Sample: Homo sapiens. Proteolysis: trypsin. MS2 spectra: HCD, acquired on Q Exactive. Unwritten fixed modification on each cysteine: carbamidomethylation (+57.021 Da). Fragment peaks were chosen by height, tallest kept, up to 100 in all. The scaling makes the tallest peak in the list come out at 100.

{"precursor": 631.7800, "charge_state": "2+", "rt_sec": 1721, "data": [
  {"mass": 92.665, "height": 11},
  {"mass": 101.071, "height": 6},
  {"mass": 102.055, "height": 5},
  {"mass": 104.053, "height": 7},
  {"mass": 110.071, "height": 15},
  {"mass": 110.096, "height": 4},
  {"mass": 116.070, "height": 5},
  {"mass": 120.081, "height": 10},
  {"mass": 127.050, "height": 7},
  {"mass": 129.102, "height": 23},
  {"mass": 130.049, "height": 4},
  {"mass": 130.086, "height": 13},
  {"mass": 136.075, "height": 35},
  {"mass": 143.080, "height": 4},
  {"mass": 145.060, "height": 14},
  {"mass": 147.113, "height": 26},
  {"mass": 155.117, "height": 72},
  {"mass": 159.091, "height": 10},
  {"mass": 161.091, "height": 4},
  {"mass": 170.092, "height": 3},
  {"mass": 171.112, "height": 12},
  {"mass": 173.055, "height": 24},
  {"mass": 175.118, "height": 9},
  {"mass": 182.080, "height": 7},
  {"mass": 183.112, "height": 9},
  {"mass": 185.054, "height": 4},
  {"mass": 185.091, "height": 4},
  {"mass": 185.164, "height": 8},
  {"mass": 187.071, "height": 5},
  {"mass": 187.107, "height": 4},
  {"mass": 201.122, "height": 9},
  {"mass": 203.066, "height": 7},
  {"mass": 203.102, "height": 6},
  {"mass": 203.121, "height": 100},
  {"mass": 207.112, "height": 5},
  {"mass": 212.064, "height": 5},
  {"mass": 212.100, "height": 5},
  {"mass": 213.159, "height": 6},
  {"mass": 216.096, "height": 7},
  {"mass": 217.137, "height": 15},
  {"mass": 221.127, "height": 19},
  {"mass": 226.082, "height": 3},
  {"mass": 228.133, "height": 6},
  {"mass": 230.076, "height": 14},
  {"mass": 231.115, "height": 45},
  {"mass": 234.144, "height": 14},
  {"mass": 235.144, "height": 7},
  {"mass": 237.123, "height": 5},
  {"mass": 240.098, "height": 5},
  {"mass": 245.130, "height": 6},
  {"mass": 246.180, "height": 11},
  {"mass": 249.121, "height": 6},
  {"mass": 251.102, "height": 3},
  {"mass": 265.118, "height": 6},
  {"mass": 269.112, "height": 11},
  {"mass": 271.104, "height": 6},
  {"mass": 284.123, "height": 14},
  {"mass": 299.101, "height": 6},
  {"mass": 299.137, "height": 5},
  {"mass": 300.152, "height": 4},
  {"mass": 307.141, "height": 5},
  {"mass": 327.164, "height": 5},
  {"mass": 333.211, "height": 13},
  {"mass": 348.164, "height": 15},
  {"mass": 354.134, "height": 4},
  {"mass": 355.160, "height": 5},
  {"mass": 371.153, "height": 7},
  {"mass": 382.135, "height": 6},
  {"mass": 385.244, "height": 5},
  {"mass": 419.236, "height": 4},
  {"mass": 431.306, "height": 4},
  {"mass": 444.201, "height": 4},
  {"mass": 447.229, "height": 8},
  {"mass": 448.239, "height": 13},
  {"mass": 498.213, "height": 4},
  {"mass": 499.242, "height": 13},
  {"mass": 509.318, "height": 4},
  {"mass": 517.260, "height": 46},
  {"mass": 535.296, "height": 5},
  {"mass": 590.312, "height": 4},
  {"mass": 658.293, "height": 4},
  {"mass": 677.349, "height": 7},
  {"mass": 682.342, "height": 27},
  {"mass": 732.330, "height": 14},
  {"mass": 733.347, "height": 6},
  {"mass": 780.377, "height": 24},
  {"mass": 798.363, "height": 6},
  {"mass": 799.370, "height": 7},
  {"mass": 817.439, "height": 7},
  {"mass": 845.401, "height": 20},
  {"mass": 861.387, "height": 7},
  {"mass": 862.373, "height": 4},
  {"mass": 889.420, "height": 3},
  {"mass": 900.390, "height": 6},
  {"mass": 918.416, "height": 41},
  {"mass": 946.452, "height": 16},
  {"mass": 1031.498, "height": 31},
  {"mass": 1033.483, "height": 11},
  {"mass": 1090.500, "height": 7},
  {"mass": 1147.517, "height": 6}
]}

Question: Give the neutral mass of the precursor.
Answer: M = (m/z − 1.00728) × 2 = 1261.545 Da.

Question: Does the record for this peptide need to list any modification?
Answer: None.

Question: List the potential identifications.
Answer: DGGSTYYADSVK - 99%

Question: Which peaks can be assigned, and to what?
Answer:
129.102: y1-H2O
130.086: y1-NH3
136.075: Imm-Y
145.060: a2
147.113: y1
173.055: b2
212.064: b3-H2O
230.076: b3
246.180: y2
299.101: b4-H2O
333.211: y3
448.239: y4
682.342: y6
845.401: y7
946.452: y8
1033.483: y9
1090.500: y10
1147.517: y11

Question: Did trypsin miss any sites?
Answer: No missed sites.

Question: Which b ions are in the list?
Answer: b2 and b3.

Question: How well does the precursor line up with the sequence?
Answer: That is an error of -0.6 ppm, since the calculated m/z is 631.7804.

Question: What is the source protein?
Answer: Immunoglobulin heavy variable 3-43D (IGHV3-43D, P0DP04), residues 73 to 84; it is shared, with other genes numbering 1.